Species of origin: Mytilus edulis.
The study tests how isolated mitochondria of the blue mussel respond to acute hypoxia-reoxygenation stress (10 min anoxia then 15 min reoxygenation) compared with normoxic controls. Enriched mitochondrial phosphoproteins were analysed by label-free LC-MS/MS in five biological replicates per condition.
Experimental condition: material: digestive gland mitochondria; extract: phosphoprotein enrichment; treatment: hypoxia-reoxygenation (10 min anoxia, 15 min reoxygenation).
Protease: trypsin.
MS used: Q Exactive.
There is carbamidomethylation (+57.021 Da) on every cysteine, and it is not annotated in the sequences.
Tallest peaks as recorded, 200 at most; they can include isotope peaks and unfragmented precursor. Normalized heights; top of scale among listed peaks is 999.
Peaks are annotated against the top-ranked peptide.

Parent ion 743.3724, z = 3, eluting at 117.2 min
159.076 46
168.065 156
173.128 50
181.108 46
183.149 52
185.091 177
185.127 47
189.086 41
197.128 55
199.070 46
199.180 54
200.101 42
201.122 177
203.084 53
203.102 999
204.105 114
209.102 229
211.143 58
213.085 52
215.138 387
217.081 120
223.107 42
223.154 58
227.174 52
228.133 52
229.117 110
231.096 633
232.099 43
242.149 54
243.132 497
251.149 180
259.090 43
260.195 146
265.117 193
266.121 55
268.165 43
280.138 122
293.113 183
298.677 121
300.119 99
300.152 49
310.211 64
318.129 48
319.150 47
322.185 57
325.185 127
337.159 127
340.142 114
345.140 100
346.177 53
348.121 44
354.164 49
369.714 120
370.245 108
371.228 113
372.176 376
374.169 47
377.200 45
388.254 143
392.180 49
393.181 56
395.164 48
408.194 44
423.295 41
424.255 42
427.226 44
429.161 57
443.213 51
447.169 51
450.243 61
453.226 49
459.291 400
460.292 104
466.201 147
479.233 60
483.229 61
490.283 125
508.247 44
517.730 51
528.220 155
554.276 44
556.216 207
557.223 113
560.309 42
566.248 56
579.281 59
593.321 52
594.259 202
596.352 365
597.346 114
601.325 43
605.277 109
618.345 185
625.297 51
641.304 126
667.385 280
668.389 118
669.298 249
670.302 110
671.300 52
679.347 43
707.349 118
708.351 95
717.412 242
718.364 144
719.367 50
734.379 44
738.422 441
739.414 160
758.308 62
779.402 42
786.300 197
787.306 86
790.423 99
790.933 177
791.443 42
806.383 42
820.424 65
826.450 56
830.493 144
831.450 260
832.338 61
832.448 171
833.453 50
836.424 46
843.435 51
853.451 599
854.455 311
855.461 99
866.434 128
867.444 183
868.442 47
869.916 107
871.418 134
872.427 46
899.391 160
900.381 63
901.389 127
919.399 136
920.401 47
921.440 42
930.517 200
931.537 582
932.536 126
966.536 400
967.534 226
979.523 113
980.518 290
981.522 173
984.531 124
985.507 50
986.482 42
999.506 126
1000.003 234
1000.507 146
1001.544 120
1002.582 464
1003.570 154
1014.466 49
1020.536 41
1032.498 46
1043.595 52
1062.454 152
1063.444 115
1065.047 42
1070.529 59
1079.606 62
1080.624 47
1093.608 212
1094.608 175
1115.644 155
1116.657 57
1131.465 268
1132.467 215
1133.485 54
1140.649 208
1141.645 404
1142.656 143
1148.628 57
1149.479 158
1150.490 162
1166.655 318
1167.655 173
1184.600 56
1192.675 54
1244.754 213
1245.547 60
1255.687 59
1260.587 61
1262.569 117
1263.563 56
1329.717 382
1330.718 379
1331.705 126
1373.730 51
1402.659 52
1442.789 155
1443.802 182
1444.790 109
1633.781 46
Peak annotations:
260.195 y2
388.254 y3
459.291 y4
596.352 y5
298.677 y5^2+
667.385 y6
738.422 y7
369.714 y7^2+
853.451 y8
427.226 y8^2+
966.536 y9
1079.606 y10
1166.655 y11
1329.717 y12
1442.789 y13
790.423 y14^2+
999.506 y18^2+
231.096 b2
318.129 b3
447.169 b4
786.300 b7
899.391 b8
1062.454 b9
1149.479 b10
1262.569 b11
370.245 y3-H2O
371.228 y3-NH3
836.424 y8-NH3
1148.628 y11-H2O
213.085 b2-H2O
300.119 b3-H2O
429.161 b4-H2O
1131.465 b10-H2O
566.248 b10-H2O^2+
1032.498 b19-H2O^2+
203.102 a2
758.308 a7
280.138 int. AAH
300.152 int. LDA
322.185 int. AHL
337.159 int. HAQ
340.142 int. MAH
348.121 int. SEM
395.164 int. DAAH
408.194 int. AHAQ
450.243 int. HAQL
453.226 int. MAHL
204.105 a2 isotope
232.099 b2 isotope
460.292 y4 isotope
668.389 y6 isotope
787.306 b7 isotope
854.455 y8 isotope
855.461 y8 2nd isotope
967.534 y9 isotope
1000.003 y18^2+ isotope
1000.507 y18^2+ 2nd isotope
1132.467 b10-H2O isotope
1150.490 b10 isotope
1167.655 y11 isotope
1263.563 b11 isotope
1330.718 y12 isotope
1443.802 y13 isotope
Rank 1: TESEMAHLYSLLDAAHAQLK
Estimated probability: 0.99
Cleavages seen: 16 of 19 | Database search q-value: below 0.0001 | Protein match: TOM70 (MEDL_47687, A0A8S3U2T2) | Residues: 378-397 | Organism: Mytilus edulis | Stretches of unproven order: T1-E2, M5-A6, L19-K20
Further peaks fit a co-eluting peptide: EYVLLQLEASYR, charge 2, m/z 742.39; its peaks: b2 293.113, b3 392.180, b5 618.345, y7 866.434, y8 979.523